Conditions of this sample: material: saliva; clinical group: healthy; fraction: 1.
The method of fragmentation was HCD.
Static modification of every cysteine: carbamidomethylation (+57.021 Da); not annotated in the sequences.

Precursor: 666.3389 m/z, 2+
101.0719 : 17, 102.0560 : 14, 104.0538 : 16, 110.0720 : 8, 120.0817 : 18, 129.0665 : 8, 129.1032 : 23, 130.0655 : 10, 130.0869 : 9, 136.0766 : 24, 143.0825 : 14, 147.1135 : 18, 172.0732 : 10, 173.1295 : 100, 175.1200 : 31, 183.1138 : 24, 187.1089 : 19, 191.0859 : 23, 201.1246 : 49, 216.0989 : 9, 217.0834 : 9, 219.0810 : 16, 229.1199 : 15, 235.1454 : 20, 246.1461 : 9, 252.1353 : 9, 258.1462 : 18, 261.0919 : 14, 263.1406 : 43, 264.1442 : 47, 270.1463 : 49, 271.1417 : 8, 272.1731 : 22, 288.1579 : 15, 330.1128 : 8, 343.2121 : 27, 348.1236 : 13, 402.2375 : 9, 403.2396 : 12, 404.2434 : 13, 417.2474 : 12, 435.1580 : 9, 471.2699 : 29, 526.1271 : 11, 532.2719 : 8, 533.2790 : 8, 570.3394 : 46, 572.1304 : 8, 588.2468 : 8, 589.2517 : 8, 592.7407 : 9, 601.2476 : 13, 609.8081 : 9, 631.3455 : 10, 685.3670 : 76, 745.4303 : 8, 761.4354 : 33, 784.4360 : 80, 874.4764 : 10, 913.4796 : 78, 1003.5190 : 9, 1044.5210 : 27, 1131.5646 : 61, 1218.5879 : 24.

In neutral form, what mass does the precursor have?
The calculation (m/z − 1.00728) × 2 returns 1330.663 Da.

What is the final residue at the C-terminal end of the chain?
Arginine, R.

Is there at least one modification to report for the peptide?
Modifications to report: none.

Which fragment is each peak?
175.1200 -> y1; 272.1731 -> y2; 343.2121 -> y3; 471.2699 -> y4; 570.3394 -> y5; 685.3670 -> y6; 784.4360 -> y7; 913.4796 -> y8; 1044.5210 -> y9; 1218.5879 -> y11; 201.1246 -> b2; 288.1579 -> b3; 183.1138 -> b2-H2O; 270.1463 -> b3-H2O; 173.1295 -> a2; 191.0859 -> int. SM-CO; 219.0810 -> int. SM; 229.1199 -> int. EV; 261.0919 -> int. ME; 330.1128 -> int. SME-H2O; 348.1236 -> int. SME; 435.1580 -> int. SSME; 101.0719 -> immonium Q; 102.0560 -> immonium E; 104.0538 -> immonium M

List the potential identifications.
LSSMEVDVQAPR
How sure: 0.99

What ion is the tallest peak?
m/z 173.1295 is labelled a2, which refers to the first 2 residues (LS), charge 1+, minus CO.